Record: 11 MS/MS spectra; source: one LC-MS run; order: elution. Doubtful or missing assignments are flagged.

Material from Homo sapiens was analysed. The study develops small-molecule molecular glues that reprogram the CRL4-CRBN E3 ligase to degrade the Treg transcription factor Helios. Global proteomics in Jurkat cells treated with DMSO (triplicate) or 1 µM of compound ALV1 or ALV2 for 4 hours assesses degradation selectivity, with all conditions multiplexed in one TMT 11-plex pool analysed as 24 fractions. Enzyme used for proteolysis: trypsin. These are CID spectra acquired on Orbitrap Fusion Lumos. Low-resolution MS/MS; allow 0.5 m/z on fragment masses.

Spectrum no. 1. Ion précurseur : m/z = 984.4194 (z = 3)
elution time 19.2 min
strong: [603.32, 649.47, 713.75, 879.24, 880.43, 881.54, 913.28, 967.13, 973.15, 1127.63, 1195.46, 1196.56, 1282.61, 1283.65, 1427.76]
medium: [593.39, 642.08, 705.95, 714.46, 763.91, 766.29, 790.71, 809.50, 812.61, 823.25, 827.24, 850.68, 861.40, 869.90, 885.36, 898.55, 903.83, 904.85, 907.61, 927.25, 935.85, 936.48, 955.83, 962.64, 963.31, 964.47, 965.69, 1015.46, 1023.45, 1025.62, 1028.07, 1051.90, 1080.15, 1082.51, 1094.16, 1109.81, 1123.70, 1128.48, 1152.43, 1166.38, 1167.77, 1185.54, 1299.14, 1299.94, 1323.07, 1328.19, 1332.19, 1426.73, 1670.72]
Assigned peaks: no ion series assigned
Peptide candidates: no peptide assigned

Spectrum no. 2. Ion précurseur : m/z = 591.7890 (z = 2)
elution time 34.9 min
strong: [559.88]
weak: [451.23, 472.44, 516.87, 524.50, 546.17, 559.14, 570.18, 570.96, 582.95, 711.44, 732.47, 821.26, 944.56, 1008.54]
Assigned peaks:
  451.23 y3
  732.47 b4
  1008.54 b6
  582.95 parent-H2O++
Peptide candidates:
1) (+229.16)-LEMEM(+15.99)ER 85%
PTMs: a TMT 6/10/11-plex tag on the N-terminus and oxidation on M5
Monoisotopic mass: 1181.5623 Da
Source protein: Unconventional myosin-XVIIIa (MYO18A, Q92614)
Position in protein: 1575-1581

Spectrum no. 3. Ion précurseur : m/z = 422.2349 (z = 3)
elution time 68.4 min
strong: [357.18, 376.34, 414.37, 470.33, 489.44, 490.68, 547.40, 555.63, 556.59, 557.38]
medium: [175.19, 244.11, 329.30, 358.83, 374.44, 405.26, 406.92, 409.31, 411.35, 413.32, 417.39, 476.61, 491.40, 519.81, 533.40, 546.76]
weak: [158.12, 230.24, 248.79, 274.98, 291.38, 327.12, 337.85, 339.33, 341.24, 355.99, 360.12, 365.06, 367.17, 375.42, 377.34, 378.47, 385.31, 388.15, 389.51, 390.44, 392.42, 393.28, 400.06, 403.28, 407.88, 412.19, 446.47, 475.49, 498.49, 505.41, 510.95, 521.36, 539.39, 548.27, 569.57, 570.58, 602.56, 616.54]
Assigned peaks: no ion series assigned
Peptide candidates: no reliable match

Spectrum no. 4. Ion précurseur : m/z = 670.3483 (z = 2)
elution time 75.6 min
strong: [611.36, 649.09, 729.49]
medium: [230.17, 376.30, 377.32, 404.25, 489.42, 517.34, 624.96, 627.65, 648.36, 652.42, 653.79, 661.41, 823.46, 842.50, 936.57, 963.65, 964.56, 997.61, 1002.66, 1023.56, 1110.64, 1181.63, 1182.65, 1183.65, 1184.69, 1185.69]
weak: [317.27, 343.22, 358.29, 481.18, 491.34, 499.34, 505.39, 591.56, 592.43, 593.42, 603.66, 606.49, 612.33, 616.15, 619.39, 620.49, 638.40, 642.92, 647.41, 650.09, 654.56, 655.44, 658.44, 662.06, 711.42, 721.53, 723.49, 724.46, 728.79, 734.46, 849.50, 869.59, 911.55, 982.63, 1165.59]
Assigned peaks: no ion series assigned
Peptide candidates: none found

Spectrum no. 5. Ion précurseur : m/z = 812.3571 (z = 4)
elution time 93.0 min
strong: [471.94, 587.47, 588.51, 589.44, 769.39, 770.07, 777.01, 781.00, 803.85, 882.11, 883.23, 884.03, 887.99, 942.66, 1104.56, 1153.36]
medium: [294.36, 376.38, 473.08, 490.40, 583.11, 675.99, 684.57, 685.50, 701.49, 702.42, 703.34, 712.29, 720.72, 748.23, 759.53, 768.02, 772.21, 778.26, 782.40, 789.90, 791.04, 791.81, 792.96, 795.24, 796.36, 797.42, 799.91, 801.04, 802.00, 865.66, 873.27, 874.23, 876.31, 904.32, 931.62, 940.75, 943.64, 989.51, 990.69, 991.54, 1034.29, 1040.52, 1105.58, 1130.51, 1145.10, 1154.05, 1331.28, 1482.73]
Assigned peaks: no ion series assigned
Peptide candidates: no confident match

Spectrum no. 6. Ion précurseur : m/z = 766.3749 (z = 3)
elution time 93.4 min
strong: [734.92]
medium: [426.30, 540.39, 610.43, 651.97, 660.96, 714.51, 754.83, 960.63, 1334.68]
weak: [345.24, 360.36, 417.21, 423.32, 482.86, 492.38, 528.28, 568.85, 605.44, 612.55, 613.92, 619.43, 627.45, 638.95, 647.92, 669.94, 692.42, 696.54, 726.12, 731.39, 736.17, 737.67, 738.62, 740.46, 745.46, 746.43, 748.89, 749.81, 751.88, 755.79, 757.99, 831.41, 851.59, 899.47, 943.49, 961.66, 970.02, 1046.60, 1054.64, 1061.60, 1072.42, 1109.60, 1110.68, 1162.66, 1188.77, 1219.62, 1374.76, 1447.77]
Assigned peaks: no ion series assigned
Peptide candidates: not identified

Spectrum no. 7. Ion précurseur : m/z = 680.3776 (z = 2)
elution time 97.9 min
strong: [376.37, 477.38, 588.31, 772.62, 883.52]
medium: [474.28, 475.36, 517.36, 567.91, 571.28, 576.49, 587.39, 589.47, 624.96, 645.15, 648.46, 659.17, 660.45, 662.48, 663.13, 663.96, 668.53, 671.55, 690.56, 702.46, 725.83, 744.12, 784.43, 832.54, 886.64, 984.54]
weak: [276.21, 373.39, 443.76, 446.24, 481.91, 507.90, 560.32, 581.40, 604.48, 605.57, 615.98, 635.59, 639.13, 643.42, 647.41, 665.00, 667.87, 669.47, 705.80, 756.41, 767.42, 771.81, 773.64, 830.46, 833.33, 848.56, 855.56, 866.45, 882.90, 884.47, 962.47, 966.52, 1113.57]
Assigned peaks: no ion series assigned
Peptide candidates: unassigned

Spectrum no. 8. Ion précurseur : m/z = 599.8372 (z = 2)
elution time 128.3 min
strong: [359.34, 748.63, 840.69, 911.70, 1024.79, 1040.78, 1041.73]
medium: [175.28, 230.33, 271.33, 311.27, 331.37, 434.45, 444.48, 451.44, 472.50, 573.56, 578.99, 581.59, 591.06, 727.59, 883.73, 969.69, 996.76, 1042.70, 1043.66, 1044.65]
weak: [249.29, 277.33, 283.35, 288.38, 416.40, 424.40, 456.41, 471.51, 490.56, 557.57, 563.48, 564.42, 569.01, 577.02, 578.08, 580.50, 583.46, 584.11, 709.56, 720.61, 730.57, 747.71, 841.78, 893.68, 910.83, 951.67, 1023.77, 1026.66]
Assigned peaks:
  175.28 y1
  288.38 y2
  451.44 y3
  727.59 y5
  840.69 y6
  359.34 b1
  472.50 b2
  748.63 b4
  911.70 b5
  1024.79 b6
  271.33 y2-NH3
  434.45 y3-NH3
  580.50 y4-H2O
  581.59 y4-NH3
  730.57 b4-H2O
  893.68 b5-H2O
  331.37 a1
  444.48 a2
  573.56 a3
  720.61 a4
  883.73 a5
  996.76 a6
  591.06 parent-H2O++
  841.78 y6 13C
Peptide candidates:
1) (+229.16)-ELEFYLR 70%

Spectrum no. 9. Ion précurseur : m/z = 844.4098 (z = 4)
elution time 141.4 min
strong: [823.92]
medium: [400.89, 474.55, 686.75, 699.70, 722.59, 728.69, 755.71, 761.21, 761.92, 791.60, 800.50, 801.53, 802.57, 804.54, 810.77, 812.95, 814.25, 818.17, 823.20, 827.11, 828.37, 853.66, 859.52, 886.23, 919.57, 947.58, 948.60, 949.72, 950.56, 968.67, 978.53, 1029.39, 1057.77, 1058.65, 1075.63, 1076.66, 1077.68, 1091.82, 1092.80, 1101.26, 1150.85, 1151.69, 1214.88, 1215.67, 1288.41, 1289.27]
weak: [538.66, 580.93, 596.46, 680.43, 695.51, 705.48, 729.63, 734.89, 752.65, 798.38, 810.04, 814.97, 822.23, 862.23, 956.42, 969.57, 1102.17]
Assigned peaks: no ion series assigned
Peptide candidates: unknown

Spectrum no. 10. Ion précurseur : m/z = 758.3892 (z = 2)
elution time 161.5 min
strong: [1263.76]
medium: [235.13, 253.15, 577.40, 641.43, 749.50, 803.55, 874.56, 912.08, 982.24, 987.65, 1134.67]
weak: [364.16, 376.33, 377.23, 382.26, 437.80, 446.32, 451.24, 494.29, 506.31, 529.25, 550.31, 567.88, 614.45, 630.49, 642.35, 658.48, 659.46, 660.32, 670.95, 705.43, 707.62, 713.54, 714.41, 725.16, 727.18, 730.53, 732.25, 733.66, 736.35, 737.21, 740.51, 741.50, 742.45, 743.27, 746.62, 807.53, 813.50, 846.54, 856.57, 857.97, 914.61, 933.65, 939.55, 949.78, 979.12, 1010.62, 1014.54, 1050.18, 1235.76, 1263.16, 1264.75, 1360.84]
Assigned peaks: no ion series assigned
Peptide candidates: no confident match

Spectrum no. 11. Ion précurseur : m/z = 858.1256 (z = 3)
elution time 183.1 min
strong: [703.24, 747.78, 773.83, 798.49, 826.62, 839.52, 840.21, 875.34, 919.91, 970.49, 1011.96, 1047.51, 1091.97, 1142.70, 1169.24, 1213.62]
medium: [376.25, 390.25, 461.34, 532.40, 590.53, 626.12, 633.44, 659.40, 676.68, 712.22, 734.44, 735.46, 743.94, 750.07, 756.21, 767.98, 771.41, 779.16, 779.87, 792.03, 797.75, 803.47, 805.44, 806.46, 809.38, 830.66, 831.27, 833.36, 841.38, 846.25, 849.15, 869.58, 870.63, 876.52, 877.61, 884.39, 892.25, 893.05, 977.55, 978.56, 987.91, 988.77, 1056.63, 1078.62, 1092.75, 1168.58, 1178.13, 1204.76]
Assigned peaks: no ion series assigned
Peptide candidates: no reliable match